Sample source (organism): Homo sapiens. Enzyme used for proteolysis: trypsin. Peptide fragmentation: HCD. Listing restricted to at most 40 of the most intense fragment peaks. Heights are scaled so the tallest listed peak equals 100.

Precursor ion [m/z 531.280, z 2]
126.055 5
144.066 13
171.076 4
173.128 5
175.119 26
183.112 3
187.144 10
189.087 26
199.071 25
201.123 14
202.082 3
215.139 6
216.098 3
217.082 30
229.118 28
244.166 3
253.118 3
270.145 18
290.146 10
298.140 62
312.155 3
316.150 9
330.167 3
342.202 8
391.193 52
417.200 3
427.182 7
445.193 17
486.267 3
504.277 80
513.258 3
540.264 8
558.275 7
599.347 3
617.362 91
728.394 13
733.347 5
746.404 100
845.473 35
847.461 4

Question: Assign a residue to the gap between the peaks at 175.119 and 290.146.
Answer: Measured gap 115.027 versus residue mass 115.027: a match to aspartate (D).

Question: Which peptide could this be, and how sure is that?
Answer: N[+0.9840]TVELLTDR (prob. 90%)

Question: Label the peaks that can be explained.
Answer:
746.404 y6
617.362 y5
504.277 y4
298.140 b3-H2O
391.193 y3
845.473 y7
217.082 b2
229.118 int. VE
175.119 y1
189.087 a2
199.071 b2-H2O
445.193 b4
201.123 int. TV
728.394 y6-H2O
290.146 y2
187.144 int. LT-CO
316.150 b3
540.264 b5-H2O
342.202 int. VEL
558.275 b5
427.182 b4-H2O
215.139 int. LT
173.128 int. TV-CO
486.267 y4-H2O
183.112 int. TV-H2O
599.347 y5-H2O
417.200 a4
312.155 int. TVE-H2O
330.167 int. TVE

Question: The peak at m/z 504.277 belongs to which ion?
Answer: At m/z 504.277: y4, corresponding to the last 4 residues (LTDR), charge 1+.